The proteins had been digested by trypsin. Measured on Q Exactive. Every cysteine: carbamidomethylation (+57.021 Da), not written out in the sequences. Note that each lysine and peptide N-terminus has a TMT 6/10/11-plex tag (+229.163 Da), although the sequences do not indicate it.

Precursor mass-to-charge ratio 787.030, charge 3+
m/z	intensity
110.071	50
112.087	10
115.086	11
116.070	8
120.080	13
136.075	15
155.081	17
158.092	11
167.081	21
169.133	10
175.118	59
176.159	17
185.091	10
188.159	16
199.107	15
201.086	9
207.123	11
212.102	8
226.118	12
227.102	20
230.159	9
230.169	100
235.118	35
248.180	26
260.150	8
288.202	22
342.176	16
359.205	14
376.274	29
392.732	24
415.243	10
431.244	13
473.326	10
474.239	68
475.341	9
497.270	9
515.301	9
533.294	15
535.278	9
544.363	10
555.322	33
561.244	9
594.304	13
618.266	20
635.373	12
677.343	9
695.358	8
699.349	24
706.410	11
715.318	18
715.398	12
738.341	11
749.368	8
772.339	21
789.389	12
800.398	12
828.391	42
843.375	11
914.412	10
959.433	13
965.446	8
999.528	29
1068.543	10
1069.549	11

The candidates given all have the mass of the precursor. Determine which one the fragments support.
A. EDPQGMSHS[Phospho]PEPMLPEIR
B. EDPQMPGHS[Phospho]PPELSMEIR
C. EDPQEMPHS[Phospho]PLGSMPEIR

It's C: EDPQEMPHS[Phospho]PLGSMPEIR. Matched b and y ions stand at 4 for A, 4 for B and 8 for C.

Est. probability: 0.99
Explained peaks:
- 110.07: immonium H
- 112.09: immonium R-NH3
- 158.09: y1-NH3
- 175.12: y1
- 230.17: intact tag
- 288.20: y2
- 474.24: b2
- 497.27: y4-NH3
- 699.35: b4
- 789.39: y7
- 800.40: a5
- 828.39: b5
- 959.43: b6
- 999.53: y9
- 1068.54: y10-H3PO4
- 1069.55: y10-H3PO4 isotope